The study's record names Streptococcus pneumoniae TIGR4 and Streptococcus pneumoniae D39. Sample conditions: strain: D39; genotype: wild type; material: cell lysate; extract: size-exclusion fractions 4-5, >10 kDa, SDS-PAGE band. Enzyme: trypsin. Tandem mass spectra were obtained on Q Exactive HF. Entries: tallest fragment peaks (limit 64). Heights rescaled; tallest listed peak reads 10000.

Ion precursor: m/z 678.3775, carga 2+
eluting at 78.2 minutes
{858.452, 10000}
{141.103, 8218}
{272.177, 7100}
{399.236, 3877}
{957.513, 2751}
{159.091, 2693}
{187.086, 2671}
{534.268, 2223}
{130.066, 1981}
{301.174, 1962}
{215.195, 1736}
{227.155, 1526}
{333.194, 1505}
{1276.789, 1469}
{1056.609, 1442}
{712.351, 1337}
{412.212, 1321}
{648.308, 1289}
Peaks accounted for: 333.194 y2 +WK | 534.268 y4 +SN | 648.308 y5 +N | 858.452 y7 +PL | 957.513 y8 +V | 399.236 b3 +LWV | 272.177 a2 | 159.091 immonium W
ID: LWVVPLNSNWK [99%]
Modifications: none
Elemental formula: C66H98N16O15
Theoretical neutral mass: 1354.7398 Da
Error: +0.5 ppm
Bonds covered: 5 of 10
Protein match: Aminopeptidase (pepN, A0A0H2ZN13)
Location: 474-484
Species: Streptococcus pneumoniae
Observed mass: 1354.740 Da